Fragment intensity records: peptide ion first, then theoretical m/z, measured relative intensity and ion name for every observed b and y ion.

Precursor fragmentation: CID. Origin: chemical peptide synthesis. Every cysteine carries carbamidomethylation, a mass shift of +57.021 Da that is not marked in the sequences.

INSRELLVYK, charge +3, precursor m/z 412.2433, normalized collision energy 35
BEGIN PEAKS
1. 147.113,2 = y1
2. 228.134,5 = b2
3. 236.137,1 = b4^2+
4. 261.668,2 = y4^2+
5. 310.176,4 = y2
6. 357.201,2 = b6^2+
7. 460.782,2 = y7^2+
8. 504.298,40 = y8^2+
9. 522.329,8 = y4
10. 544.809,2 = b9^2+
11. 561.319,100 = y9^2+
12. 600.310,2 = b5
13. 713.394,3 = b6
END PEAKS

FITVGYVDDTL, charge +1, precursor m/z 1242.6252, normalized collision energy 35
BEGIN PEAKS
1. 461.276,4 = b4
2. 518.297,4 = b5
3. 562.272,10 = y5
4. 681.361,23 = b6
5. 725.335,15 = y6
6. 780.429,34 = b7
7. 782.357,45 = y7
8. 881.425,42 = y8
9. 895.456,36 = b8
10. 982.473,71 = y9
11. 1010.483,54 = b9
12. 1095.557,4 = y10
13. 1111.531,100 = b10
END PEAKS

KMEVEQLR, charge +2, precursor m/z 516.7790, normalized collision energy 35
BEGIN PEAKS
1. 175.119,4 = y1
2. 244.631,1 = b4^2+
3. 260.143,6 = b2
4. 288.203,4 = y2
5. 373.181,1 = b6^2+
6. 389.185,5 = b3
7. 416.262,13 = y3
8. 452.731,4 = y7^2+
9. 488.254,5 = b4
10. 545.304,22 = y4
11. 617.296,5 = b5
12. 644.373,34 = y5
13. 745.355,2 = b6
14. 773.415,82 = y6
15. 858.439,4 = b7
16. 904.456,100 = y7
END PEAKS

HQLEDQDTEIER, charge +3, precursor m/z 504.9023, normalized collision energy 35
BEGIN PEAKS
1. 175.119,13 = y1
2. 209.126,4 = y3^2+
3. 266.125,11 = b2
4. 273.648,2 = y4^2+
5. 304.162,38 = y2
6. 312.143,13 = b5^2+
7. 324.172,27 = y5^2+
8. 376.172,56 = b6^2+
9. 379.209,18 = b3
10. 381.685,9 = y6^2+
11. 417.246,98 = y3
12. 433.686,29 = b7^2+
13. 445.714,13 = y7^2+
14. 484.209,100 = b8^2+
15. 508.251,18 = b4
16. 546.288,53 = y4
17. 548.731,60 = b9^2+
18. 567.749,4 = y9^2+
19. 605.273,33 = b10^2+
20. 623.278,29 = b5
21. 624.291,18 = y10^2+
22. 647.336,42 = y5
23. 669.794,22 = b11^2+
24. 751.337,20 = b6
25. 762.363,29 = y6
26. 866.364,16 = b7
27. 967.412,4 = b8
28. 1096.454,4 = b9
END PEAKS

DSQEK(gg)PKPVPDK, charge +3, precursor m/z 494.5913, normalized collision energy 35
BEGIN PEAKS
1. 147.113,3 = y1
2. 203.066,12 = b2
3. 278.160,5 = y5^2+
4. 331.125,3 = b3
5. 342.208,1 = y6^2+
6. 359.193,13 = y3
7. 390.734,34 = y7^2+
8. 458.261,3 = y4
9. 460.167,21 = b4
10. 464.230,5 = b7^2+
11. 511.803,40 = y8^2+
12. 512.757,20 = b8^2+
13. 555.314,27 = y5
14. 562.291,3 = b9^2+
15. 576.325,100 = y9^2+
16. 610.817,2 = b10^2+
17. 640.354,53 = y10^2+
18. 668.331,24 = b11^2+
19. 683.870,21 = y11^2+
20. 702.305,9 = b5
21. 780.461,3 = y7
END PEAKS

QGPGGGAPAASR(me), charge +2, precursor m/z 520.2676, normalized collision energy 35
BEGIN PEAKS
1. 186.087,2 = b2
2. 189.135,3 = y1
3. 276.167,11 = y2
4. 283.140,1 = b3
5. 322.180,2 = y7^2+
6. 340.162,5 = b4
7. 347.204,6 = y3
8. 397.183,4 = b5
9. 418.241,3 = y4
10. 427.728,82 = y10^2+
11. 454.204,3 = b6
12. 456.238,10 = y11^2+
13. 515.294,100 = y5
14. 586.331,13 = y6
15. 643.352,29 = y7
16. 700.374,20 = y8
17. 757.395,3 = y9
18. 764.369,2 = b10
19. 854.448,6 = y10
END PEAKS

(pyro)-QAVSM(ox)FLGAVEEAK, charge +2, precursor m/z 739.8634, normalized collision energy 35
BEGIN PEAKS
1. 218.150,3 = y2
2. 282.145,2 = b3
3. 347.193,6 = y3
4. 369.177,2 = b4
5. 476.235,43 = y4
6. 482.261,2 = y9^2+
7. 516.212,12 = b5
8. 555.779,5 = y10^2+
9. 575.304,48 = y5
10. 599.295,40 = y11^2+
11. 646.341,16 = y6
12. 648.829,10 = y12^2+
13. 663.281,40 = b6
14. 684.347,4 = y13^2+
15. 703.362,100 = y7
16. 776.365,43 = b7
17. 816.446,32 = y8
18. 833.386,19 = b8
19. 904.423,37 = b9
20. 963.515,43 = y9
21. 1003.492,36 = b10
22. 1110.550,3 = y10
23. 1132.534,5 = b11
24. 1197.582,1 = y11
25. 1261.577,5 = b12
26. 1332.614,7 = b13
END PEAKS

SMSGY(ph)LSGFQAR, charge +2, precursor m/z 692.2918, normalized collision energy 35
BEGIN PEAKS
1. 219.080,4 = b2
2. 246.156,9 = y2
3. 306.112,5 = b3
4. 333.172,1 = y6^2+
5. 363.133,2 = b4
6. 374.215,27 = y3
7. 389.714,3 = y7^2+
8. 511.229,2 = y8^2+
9. 521.283,24 = y4
10. 539.740,8 = y9^2+
11. 578.305,57 = y5
12. 583.255,100 = y10^2+
13. 606.163,25 = b5
14. 648.776,8 = y11^2+
15. 665.337,74 = y6
16. 719.247,16 = b6
17. 778.421,46 = y7
18. 806.279,15 = b7
19. 863.300,9 = b8
20. 1010.369,15 = b9
21. 1021.450,9 = y8
22. 1078.472,24 = y9
23. 1138.427,9 = b10
24. 1165.504,29 = y10
25. 1209.465,8 = b11
END PEAKS

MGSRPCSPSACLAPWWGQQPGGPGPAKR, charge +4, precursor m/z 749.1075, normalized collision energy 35
BEGIN PEAKS
1. 341.703,2 = y7^2+
2. 345.147,2 = b6^2+
3. 388.663,2 = b7^2+
4. 418.741,2 = y9^2+
5. 432.202,2 = b4
6. 437.189,2 = b8^2+
7. 471.304,3 = y4
8. 480.705,2 = b9^2+
9. 507.928,2 = y14^3+
10. 516.224,8 = b10^2+
11. 528.325,2 = y5
12. 529.255,2 = b5
13. 540.279,20 = y15^3+
14. 546.799,1 = y11^2+
15. 563.958,7 = y16^3+
16. 575.310,8 = y12^2+
17. 596.239,7 = b11^2+
18. 601.653,2 = y17^3+
19. 625.378,5 = y6
20. 652.781,13 = b12^2+
21. 654.997,9 = y18^3+
22. 668.349,11 = y13^2+
23. 678.676,4 = y19^3+
24. 682.399,6 = y7
25. 688.299,48 = b13^2+
26. 689.286,20 = b6
27. 707.686,7 = y20^3+
28. 736.826,11 = b14^2+
29. 740.037,32 = y21^3+
30. 761.389,7 = y14^2+
31. 776.318,5 = b7
32. 809.916,100 = y15^2+
33. 829.865,5 = b15^2+
34. 836.474,7 = y9
35. 845.434,35 = y16^2+
36. 854.742,11 = y24^3+
37. 873.371,3 = b8
38. 901.976,25 = y17^2+
39. 906.776,3 = y25^3+
40. 922.905,5 = b16^2+
41. 935.787,9 = y26^3+
42. 940.437,5 = b27^3+
43. 951.416,4 = b17^2+
44. 954.794,6 = y27^3+
45. 960.403,6 = b9
46. 964.532,5 = y10
47. 981.991,12 = y18^2+
48. 1015.445,3 = b18^2+
49. 1017.510,6 = y19^2+
50. 1031.440,3 = b10
51. 1061.026,4 = y20^2+
52. 1079.474,1 = b19^2+
53. 1092.591,2 = y11
54. 1109.552,5 = y21^2+
55. 1153.068,2 = y22^2+
56. 1375.592,2 = b13
END PEAKS

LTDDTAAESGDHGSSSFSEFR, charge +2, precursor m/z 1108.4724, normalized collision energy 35
BEGIN PEAKS
1. 322.187,3 = y2
2. 538.262,15 = y4
3. 546.241,2 = b5
4. 570.757,7 = y10^2+
5. 617.278,2 = b6
6. 635.763,7 = b13^2+
7. 656.781,7 = y12^2+
8. 685.330,10 = y5
9. 688.315,7 = b7
10. 764.819,3 = y14^2+
11. 772.362,22 = y6
12. 800.337,7 = y15^2+
13. 835.856,2 = y16^2+
14. 859.394,27 = y7
15. 886.380,71 = y17^2+
16. 943.893,41 = y18^2+
17. 946.427,25 = y8
18. 947.882,7 = b19^2+
19. 961.411,1 = b10
20. 1001.406,11 = y19^2+
21. 1003.448,100 = y9
22. 1051.930,13 = y20^2+
23. 1076.438,22 = b11
24. 1140.507,75 = y10
25. 1213.497,34 = b12
26. 1255.534,23 = y11
27. 1270.518,11 = b13
28. 1312.555,44 = y12
29. 1357.550,27 = b14
30. 1399.587,64 = y13
31. 1444.582,12 = b15
32. 1528.630,29 = y14
33. 1531.614,1 = b16
34. 1599.667,36 = y15
35. 1670.704,21 = y16
36. 1678.683,10 = b17
37. 1894.757,15 = b19
END PEAKS

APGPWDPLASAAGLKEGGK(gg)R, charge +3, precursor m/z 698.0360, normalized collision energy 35
BEGIN PEAKS
1. 394.722,3 = y6^2+
2. 417.257,1 = y2
3. 474.278,2 = y3
4. 479.775,2 = y8^2+
5. 509.251,2 = b5
6. 515.294,5 = y9^2+
7. 531.300,9 = y4
8. 550.812,3 = y10^2+
9. 594.328,3 = y11^2+
10. 624.278,9 = b6
11. 629.847,7 = y12^2+
12. 660.342,21 = y5
13. 686.389,16 = y13^2+
14. 734.915,100 = y14^2+
15. 781.404,5 = b16^2+
16. 788.437,7 = y6
17. 792.429,39 = y15^2+
18. 809.915,2 = b17^2+
19. 834.414,2 = b8
20. 885.468,21 = y16^2+
21. 901.521,2 = y7
22. 905.452,2 = b9
23. 933.995,9 = y17^2+
24. 958.543,5 = y8
25. 959.495,5 = b19^2+
26. 962.505,30 = y18^2+
27. 992.484,1 = b10
28. 1011.032,1 = y19^2+
29. 1029.580,2 = y9
30. 1063.521,1 = b11
31. 1134.558,1 = b12
32. 1187.649,1 = y11
33. 1191.579,2 = b13
34. 1304.663,1 = b14
END PEAKS

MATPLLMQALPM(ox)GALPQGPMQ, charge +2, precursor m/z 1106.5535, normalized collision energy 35
BEGIN PEAKS
1. 432.191,5 = y4
2. 514.269,1 = b5
3. 627.353,3 = b6
4. 657.302,63 = y6
5. 758.394,3 = b7
6. 770.387,16 = y7
7. 841.424,1 = y8
8. 886.453,3 = b8
9. 898.445,5 = y9
10. 957.490,10 = b9
11. 1045.480,4 = y10
12. 1070.574,74 = b10
13. 1142.533,100 = y11
14. 1255.617,16 = y12
15. 1314.662,5 = b12
16. 1326.654,4 = y13
17. 1442.720,15 = b14
18. 1454.713,7 = y14
19. 1555.804,57 = b15
20. 1585.754,5 = y15
21. 1698.838,2 = y16
22. 1780.916,5 = b17
23. 1837.937,3 = b18
END PEAKS

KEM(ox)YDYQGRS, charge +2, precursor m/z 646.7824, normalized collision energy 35
BEGIN PEAKS
1. 258.145,2 = b2
2. 342.139,1 = b5^2+
3. 405.180,1 = b3
4. 568.244,9 = b4
5. 582.735,4 = y9^2+
6. 594.261,5 = b9^2+
7. 610.294,100 = y5
8. 683.271,58 = b5
9. 725.321,19 = y6
10. 888.385,15 = y7
11. 1035.420,13 = y8
12. 1164.463,21 = y9
END PEAKS

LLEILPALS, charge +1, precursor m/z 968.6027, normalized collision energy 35
BEGIN PEAKS
1. 356.218,3 = b3
2. 387.224,22 = y4
3. 469.302,8 = b4
4. 500.308,5 = y5
5. 582.386,25 = b5
6. 613.392,2 = y6
7. 679.439,3 = b6
8. 742.435,2 = y7
9. 750.476,31 = b7
10. 863.560,100 = b8
END PEAKS